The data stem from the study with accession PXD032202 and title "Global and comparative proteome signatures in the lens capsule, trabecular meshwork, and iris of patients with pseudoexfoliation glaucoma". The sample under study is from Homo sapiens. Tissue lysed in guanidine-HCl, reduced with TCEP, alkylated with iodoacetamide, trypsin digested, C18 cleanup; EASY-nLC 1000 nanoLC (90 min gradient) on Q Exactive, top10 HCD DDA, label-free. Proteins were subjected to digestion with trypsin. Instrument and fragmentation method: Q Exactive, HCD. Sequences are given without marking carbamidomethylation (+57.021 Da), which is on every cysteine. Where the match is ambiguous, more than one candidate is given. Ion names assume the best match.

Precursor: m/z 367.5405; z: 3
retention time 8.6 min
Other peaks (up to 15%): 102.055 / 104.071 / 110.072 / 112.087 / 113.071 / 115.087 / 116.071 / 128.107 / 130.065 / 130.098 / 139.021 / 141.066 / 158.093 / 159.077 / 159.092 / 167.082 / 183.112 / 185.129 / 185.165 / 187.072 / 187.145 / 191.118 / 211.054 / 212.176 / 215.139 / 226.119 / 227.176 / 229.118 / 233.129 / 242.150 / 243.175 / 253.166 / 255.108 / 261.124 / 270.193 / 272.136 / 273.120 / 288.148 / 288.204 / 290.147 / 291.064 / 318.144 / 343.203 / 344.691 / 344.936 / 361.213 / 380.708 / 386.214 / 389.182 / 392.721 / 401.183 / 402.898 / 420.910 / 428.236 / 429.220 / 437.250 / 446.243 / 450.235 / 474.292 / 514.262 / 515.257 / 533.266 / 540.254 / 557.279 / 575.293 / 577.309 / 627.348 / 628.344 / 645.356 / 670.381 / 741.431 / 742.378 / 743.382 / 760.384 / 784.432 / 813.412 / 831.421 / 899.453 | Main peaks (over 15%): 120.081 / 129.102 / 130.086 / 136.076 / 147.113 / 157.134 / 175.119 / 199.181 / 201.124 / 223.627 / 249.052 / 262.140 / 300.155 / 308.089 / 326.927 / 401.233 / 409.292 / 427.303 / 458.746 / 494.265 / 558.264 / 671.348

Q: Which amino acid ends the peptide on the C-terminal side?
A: Arginine, i.e. R.

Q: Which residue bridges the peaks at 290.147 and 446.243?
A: The spacing of 156.096 matches arginine (R), whose residue mass is 156.101.

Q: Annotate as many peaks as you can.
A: y1 +R 175.119, y2 +D 290.147, y3 +R 446.243, y3^2 223.627, y4 +E 575.293, y4^2 288.148, y5^2 +I 344.691, y6^2 +L 401.233, y7^2 +D 458.746, y8^2 +A 494.265, b2 +LA 185.129, b3 +D 300.155, y1-NH3 158.093, y2-H2O 272.136, y2-NH3 273.120, y3-H2O 428.236, y3-NH3 429.220, y4-H2O 557.279, y4-NH3 558.264, y5-NH3 671.348, y6-NH3 784.432, y6-NH3^2 392.721, y7-NH3 899.453, y7-NH3^2 450.235, a2 157.134, internal IERD 514.262, Imm-E 102.055, Imm-R-NH3 112.087

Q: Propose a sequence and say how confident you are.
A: LADLIERDR, probability 99%

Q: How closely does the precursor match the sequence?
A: Theoretical m/z = 367.5401, thus error = +1.0 ppm.

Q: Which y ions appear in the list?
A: y1, y2, y3, y4, y5, y6, y7 and y8.